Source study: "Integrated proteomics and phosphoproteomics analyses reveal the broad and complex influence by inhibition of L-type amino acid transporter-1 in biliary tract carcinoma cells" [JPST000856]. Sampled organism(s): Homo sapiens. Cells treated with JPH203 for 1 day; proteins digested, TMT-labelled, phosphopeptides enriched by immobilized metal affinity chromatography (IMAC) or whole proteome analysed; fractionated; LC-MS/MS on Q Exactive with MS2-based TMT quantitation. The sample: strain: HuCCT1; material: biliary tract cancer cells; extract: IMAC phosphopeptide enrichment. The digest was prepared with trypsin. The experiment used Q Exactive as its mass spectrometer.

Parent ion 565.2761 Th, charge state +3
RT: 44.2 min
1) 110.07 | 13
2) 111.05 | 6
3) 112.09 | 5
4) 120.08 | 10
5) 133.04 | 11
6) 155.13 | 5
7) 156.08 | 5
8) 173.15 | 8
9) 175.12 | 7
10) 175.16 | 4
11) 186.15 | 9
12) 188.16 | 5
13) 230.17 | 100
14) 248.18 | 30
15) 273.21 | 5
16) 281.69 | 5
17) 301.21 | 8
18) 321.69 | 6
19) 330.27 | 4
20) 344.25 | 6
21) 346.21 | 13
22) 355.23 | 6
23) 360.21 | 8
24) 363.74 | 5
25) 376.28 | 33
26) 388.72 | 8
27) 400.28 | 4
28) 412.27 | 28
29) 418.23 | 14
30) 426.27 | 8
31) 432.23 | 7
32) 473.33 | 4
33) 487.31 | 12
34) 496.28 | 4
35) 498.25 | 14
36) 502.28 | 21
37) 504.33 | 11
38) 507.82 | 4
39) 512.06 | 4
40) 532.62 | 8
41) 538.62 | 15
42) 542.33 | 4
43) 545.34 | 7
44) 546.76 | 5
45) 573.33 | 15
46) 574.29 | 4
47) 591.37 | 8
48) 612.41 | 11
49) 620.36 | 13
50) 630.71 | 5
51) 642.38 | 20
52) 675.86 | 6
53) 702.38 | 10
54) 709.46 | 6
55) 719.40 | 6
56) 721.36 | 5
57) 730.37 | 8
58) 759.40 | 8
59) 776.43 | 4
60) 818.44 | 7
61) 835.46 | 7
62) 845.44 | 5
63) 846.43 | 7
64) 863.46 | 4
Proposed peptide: (+229.16)-RGFEGSC(+57.02)S(+79.97)QK(+229.16)
Reliability: 65%
Close rivals: (+229.16)-RGFEGS(+79.97)C(+57.02)SQK(+229.16) - 30%
Protein: 17S U2 SnRNP complex component HTATSF1 (HTATSF1, O43719); Position in protein: 474-483; Observed mass: 1692.806 Da
Interpreted peaks for the first candidate:
1) 110.07 | 13 = n/a
2) 111.05 | 6 = n/a
3) 112.09 | 5 = immonium R-NH3
4) 120.08 | 10 = immonium F
5) 133.04 | 11 = immonium C(cam)
6) 155.13 | 5 = n/a
7) 156.08 | 5 = n/a
8) 173.15 | 8 = n/a
9) 175.12 | 7 = n/a
10) 175.16 | 4 = n/a
11) 186.15 | 9 = n/a
12) 188.16 | 5 = n/a
13) 230.17 | 100 = tag ion
14) 248.18 | 30 = n/a
15) 273.21 | 5 = n/a
16) 281.69 | 5 = n/a
17) 301.21 | 8 = n/a
18) 321.69 | 6 = n/a
19) 330.27 | 4 = n/a
20) 344.25 | 6 = n/a
21) 346.21 | 13 = n/a
22) 355.23 | 6 = n/a
23) 360.21 | 8 = b_4++
24) 363.74 | 5 = n/a
25) 376.28 | 33 = y_1
26) 388.72 | 8 = b_5++
27) 400.28 | 4 = n/a
28) 412.27 | 28 = n/a
29) 418.23 | 14 = n/a
30) 426.27 | 8 = b_2-NH3
31) 432.23 | 7 = b_6++
32) 473.33 | 4 = n/a
33) 487.31 | 12 = y_2-NH3
34) 496.28 | 4 = n/a
35) 498.25 | 14 = n/a
36) 502.28 | 21 = n/a
37) 504.33 | 11 = y_2
38) 507.82 | 4 = n/a
39) 512.06 | 4 = n/a
40) 532.62 | 8 = parent-H3PO4+++
41) 538.62 | 15 = n/a
42) 542.33 | 4 = n/a
43) 545.34 | 7 = n/a
44) 546.76 | 5 = b_8-H3PO4++
45) 573.33 | 15 = b_3-NH3
46) 574.29 | 4 = n/a
47) 591.37 | 8 = n/a
48) 612.41 | 11 = n/a
49) 620.36 | 13 = n/a
50) 630.71 | 5 = n/a
51) 642.38 | 20 = n/a
52) 675.86 | 6 = n/a
53) 702.38 | 10 = b_4-NH3
54) 709.46 | 6 = n/a
55) 719.40 | 6 = b_4
56) 721.36 | 5 = n/a
57) 730.37 | 8 = n/a
58) 759.40 | 8 = b_5-NH3
59) 776.43 | 4 = b_5
60) 818.44 | 7 = n/a
61) 835.46 | 7 = a_6
62) 845.44 | 5 = n/a
63) 846.43 | 7 = b_6-NH3
64) 863.46 | 4 = b_6